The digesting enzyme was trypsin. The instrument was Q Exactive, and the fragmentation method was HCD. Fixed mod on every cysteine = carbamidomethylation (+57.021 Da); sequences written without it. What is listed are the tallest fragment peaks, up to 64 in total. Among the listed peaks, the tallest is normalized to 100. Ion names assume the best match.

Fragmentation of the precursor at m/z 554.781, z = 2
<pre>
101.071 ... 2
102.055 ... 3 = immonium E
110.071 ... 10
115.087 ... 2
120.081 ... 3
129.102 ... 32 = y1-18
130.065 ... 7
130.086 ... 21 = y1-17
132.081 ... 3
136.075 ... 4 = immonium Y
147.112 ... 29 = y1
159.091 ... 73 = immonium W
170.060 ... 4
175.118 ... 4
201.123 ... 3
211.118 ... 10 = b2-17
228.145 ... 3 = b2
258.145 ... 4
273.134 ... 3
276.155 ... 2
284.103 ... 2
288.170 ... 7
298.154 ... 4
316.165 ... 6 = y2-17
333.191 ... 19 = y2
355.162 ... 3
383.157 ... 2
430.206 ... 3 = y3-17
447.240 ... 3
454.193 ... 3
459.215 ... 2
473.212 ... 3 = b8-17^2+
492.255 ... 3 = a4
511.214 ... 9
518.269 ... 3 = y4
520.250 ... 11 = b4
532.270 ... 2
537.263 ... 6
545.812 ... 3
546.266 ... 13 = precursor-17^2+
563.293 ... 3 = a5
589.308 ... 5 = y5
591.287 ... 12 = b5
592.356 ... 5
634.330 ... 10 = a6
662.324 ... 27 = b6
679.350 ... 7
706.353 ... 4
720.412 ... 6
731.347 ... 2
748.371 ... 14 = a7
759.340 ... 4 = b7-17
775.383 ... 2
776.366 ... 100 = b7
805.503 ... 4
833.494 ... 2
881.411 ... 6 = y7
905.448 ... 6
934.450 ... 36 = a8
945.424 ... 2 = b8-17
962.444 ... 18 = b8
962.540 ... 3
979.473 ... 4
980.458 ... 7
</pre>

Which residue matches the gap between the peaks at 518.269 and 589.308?
The residue mass of alanine (A) is 71.037, which matches the gap of 71.039.

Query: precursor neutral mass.
1107.547 Da, calculated as (m/z − 1.00728) × 2.

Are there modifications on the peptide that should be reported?
No, nothing to report.

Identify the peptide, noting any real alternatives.
1. ARYEAANWK: 99%

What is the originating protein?
Proteasome subunit alpha type-6 (PSMA6, P60900), residues 94 to 102.

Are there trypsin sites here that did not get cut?
1 missed: after R2.

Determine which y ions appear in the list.
y1, y2, y4, y5 and y7.